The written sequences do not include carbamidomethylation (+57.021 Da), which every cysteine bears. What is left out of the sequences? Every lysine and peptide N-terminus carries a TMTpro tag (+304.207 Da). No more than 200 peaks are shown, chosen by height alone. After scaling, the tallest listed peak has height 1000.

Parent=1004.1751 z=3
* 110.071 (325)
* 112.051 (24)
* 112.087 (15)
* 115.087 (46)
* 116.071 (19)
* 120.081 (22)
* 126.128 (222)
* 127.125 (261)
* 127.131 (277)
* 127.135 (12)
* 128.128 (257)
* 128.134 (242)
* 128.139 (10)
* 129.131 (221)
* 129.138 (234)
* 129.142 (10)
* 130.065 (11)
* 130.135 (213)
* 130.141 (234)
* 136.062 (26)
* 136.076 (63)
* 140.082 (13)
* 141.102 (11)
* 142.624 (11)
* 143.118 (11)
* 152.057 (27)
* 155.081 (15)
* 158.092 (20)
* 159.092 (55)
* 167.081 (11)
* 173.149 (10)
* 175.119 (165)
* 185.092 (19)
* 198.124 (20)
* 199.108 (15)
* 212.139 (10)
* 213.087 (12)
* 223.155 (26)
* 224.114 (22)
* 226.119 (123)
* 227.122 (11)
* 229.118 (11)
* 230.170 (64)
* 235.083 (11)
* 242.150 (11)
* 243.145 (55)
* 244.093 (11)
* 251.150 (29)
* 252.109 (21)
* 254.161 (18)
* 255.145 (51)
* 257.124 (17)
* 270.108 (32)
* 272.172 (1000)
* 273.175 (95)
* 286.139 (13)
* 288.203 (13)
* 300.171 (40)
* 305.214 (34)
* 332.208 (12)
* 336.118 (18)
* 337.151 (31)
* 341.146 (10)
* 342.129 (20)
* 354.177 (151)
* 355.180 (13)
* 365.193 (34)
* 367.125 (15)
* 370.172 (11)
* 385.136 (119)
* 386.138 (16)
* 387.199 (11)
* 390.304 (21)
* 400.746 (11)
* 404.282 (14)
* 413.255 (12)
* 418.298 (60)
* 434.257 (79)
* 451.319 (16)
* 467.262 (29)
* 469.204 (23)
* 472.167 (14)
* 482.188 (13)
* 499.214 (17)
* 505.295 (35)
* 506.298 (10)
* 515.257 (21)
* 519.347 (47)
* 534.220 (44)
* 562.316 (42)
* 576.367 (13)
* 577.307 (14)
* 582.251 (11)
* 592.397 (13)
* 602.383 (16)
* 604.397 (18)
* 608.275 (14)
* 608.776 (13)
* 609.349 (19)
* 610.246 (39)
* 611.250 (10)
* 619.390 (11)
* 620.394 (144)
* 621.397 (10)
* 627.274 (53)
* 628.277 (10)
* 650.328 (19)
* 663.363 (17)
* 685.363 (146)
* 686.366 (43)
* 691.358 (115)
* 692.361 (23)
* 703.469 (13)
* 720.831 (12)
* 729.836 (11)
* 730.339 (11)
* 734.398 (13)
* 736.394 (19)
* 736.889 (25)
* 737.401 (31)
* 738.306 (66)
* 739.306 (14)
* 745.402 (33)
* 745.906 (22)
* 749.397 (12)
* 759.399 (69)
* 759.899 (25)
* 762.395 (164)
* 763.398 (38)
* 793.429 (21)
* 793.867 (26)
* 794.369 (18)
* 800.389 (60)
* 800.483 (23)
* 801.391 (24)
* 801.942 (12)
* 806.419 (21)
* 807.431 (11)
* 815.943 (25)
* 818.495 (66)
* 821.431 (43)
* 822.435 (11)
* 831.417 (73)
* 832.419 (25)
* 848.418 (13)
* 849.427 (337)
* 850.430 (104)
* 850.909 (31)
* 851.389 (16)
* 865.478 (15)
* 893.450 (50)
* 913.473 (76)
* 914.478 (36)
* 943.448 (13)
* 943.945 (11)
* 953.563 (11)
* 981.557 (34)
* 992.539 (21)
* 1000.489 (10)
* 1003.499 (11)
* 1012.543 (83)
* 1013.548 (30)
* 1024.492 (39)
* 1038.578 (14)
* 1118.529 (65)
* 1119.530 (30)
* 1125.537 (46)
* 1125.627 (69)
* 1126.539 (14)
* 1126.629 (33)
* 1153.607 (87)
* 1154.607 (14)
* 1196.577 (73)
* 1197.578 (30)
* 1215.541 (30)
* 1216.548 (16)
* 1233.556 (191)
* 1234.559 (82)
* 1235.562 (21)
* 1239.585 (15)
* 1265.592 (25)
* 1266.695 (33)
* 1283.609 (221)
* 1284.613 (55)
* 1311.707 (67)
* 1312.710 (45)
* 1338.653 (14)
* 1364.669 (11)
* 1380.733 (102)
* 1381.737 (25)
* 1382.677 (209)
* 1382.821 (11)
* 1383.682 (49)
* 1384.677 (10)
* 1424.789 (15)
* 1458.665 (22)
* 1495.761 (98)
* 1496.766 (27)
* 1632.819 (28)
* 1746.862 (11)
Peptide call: EAGEASPGDDPQQLWLVLDGIQDPR
P(correct): 0.99
Modified residues: only the fixed ones | Chemical formula: C125[13C]7H205N33[15N]2O45 | Mass error: +1.0 ppm | From protein: rRNA methyltransferase 1, mitochondrial (MRM1, Q6IN84) | Position in protein: 133-157 | Taxon: Homo sapiens | Observed mass: 3009.503 Da | Order taken from the database: P7-D9, P11-Q12, G20-I21
Fragment annotation: y2 (272.172), b6 (849.427), reporter ion (127.131), reporter ion (127.125), reporter ion (128.128), reporter ion (128.134), reporter ion (130.141), reporter ion (129.138), reporter ion (126.128), reporter ion (129.131), reporter ion (130.135), b10 (1233.556), y1 (175.119), b5 (762.395), int(PQQ) (354.177), y6 (685.363), int(PQ) (226.119), int(PGDD) (385.136), b4 (691.358), b6 isotope (850.430), y2 isotope (273.175), y9 (1012.543), b10 isotope (1234.559), b1 (434.257), y8 (913.473), b6-H2O (831.417), y10 (1125.627), y11 (1311.707), b9 (1118.529), y7 (800.389), immonium W (159.092), y2-NH3 (255.145), y11 isotope (1312.710), a6 (821.431), y6 isotope (686.366), b3 (562.316), int(LW) (300.171), int(PGDDPQ) (610.246), b5 isotope (763.398), y8 isotope (914.478), b2 (505.295), intact tag (305.214), y10 isotope (1126.629), int(PGD) (270.108), b10-H2O (1215.541), b9 isotope (1119.530), y9 isotope (1013.548), int(PQQL) (467.262), b6-H2O isotope (832.419), y7 isotope (801.391), int(DPQQ) (469.204), b4 isotope (692.361), b12 (1458.665), y4 (515.257), b10 2nd isotope (1235.562), y1-NH3 (158.092), int(PQ-CO) (198.124), int(SP) (185.092), y2-H2O (254.161), a4 (663.363), int(QQ) (257.124), b10-H2O isotope (1216.548), int(PGDD) isotope (386.138), y12 (1424.789), int(PG) (155.081), immonium R-NH3 (112.087), int(LDG) (286.139), int(PGDDP) (482.188), a5 (734.398), int(PQQ) isotope (355.180), int(LWL) (413.255), reporter ion (127.135), int(DP) (213.087), y3-NH3 (370.172), int(SP-H2O) (167.081), y3 (387.199), a6 isotope (822.435), int(QL) (242.150), int(LD) (229.118), int(PQ) isotope (227.122), int(QD) (244.093), int(DPQ) (341.146), int(PGDDPQ) isotope (611.250), reporter ion (128.139), reporter ion (129.142), b2 isotope (506.298)
Apparently also in the isolation window: LTTPTYGDLNHLVSATMSGVTTCLR/3 at m/z 1004.85, with y2 (288.203), b2 (519.347), b3 (620.394), y5 (650.328), y6 (749.397), y7 (806.419), b5 (818.495), y8 (893.450), b6 (981.557), y9 (1024.492), b7 (1038.578), y10 (1125.537), b8 (1153.607), y11 (1196.577), b9 (1266.695), y12 (1283.609), b10 (1380.733), y13 (1382.677), y14 (1495.761), y15 (1632.819), y16 (1746.862)

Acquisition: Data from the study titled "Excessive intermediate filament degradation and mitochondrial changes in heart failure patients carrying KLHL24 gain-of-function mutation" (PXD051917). Biological source: Homo sapiens. For digestion, trypsin was used. Run on Orbitrap Exploris 480, fragmented with HCD.